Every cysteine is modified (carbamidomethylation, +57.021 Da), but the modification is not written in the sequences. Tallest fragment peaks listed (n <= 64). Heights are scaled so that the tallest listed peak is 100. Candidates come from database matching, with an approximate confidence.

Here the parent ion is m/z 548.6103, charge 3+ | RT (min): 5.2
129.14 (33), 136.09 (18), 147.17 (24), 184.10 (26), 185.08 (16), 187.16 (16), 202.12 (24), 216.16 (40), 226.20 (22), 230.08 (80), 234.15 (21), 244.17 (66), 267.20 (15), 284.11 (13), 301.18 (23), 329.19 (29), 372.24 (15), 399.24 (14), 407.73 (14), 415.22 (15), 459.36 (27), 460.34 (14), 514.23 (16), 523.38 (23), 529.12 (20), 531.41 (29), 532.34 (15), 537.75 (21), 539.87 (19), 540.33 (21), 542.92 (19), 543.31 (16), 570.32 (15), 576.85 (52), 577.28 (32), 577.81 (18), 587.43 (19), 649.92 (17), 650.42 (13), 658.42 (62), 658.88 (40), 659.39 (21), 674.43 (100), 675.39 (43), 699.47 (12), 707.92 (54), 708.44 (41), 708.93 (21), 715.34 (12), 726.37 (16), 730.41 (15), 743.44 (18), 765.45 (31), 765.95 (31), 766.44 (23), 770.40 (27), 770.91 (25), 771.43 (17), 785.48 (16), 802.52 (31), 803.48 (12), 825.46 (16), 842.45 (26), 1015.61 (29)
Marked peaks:
147.17: y1+
244.17: y2+
459.36: y4+
587.43: y5+
674.43: y6+
802.52: y7+
1015.61: y9+
576.85: y10++
658.42: y11++
707.92: y12++
765.45: y13++
230.08: b2+
329.19: b3+
743.44: b6+
842.45: b7+
129.14: y1-H2O+
226.20: y2-H2O+
785.48: y7-NH3+
726.37: b6-NH3+
202.12: a2+
301.18: a3+
715.34: a6+
372.24: y3+ or b6++
542.92: prec-H2O+++
136.09: imm(Y)
675.39: y6+ M+1
803.48: y7+ M+1
Shortlist:
* NDVYHNVQSQSKPK 0.99
Theoretical neutral mass: 1642.8063 Da; Precursor mass error: +1.7 ppm; Bonds covered: 12 of 13; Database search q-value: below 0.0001; From protein: Ferredoxin (Nmar_1024, A9A3I8); Residues: 64-77; Taxon: Nitrosopumilus maritimus; Precursor neutral mass: 1642.809 Da; Residues whose order the peaks leave open: S11-K12

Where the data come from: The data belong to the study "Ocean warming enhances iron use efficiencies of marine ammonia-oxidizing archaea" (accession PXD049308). Taxonomy: Nitrosopumilus maritimus SCM1. Experimental condition: strain: SCM1; material: whole cells; medium: trace metal clean medium with 1 mM ammonia. The digesting enzyme was trypsin. Acquisition instrument: Orbitrap Fusion. Expect fragment mass errors of up to 0.5 m/z.